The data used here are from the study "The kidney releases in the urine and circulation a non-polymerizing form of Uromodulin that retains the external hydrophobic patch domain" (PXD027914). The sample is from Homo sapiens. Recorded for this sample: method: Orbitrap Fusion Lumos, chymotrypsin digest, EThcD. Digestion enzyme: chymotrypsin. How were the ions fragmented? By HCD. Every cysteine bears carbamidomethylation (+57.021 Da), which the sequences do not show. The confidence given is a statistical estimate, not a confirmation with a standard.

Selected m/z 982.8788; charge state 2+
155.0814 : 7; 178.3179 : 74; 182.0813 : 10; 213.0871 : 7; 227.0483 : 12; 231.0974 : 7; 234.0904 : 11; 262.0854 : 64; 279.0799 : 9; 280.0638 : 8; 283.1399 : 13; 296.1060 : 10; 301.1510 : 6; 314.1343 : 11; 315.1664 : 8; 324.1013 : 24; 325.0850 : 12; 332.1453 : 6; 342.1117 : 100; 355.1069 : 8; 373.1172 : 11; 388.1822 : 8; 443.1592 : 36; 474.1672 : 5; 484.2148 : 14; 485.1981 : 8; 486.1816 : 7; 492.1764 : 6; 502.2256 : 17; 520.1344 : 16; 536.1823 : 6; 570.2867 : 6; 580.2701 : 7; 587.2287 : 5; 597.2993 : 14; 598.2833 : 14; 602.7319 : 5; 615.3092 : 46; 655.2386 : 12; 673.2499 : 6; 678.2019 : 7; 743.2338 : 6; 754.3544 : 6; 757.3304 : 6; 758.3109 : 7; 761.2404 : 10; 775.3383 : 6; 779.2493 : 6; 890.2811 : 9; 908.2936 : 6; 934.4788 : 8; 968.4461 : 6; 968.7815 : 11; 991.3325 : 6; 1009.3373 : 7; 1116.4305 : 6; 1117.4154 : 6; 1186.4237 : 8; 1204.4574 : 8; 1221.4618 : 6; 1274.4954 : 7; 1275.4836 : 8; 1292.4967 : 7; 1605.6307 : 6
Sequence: ATQSNICDEDSATETCY
How sure: 99%
Mods: only the fixed ones; Formula: C76H117N21O36S2; Monoisotopic mass: 1963.7412 Da; Precursor error: +1.0 ppm; Cleavages seen: 10 of 16; Protein match: Immunoglobulin J chain (JCHAIN, P01591); Position in protein: 108-124; Taxon: Homo sapiens
Peak labels: 155.08 is b2-H2O; 182.08 is y1; 213.09 is internal TE-H2O; 231.10 is internal TE; 234.09 is internal TC-CO; 262.09 is internal TC; 283.14 is b3-H2O; 301.15 is b3; 314.13 is internal TET-H2O; 315.17 is internal SNI; 324.10 is y2-H2O; 332.15 is internal TET; 342.11 is y2; 388.18 is b4; 443.16 is y3; 484.21 is b5-H2O; 485.20 is b5-NH3; 492.18 is internal TETC; 502.23 is b5; 520.13 is internal CDED; 597.30 is b6-H2O; 598.28 is b6-NH3; 615.31 is b6; 655.24 is y5-H2O; 673.25 is y5; 757.33 is b7-H2O; 758.31 is b7-NH3; 775.34 is b7; 1116.43 is b10-H2O; 1117.42 is b10-NH3; 1221.46 is b11; 1274.50 is b12-H2O; 1275.48 is b12-NH3; 1292.50 is b12; 1605.63 is b15-H2O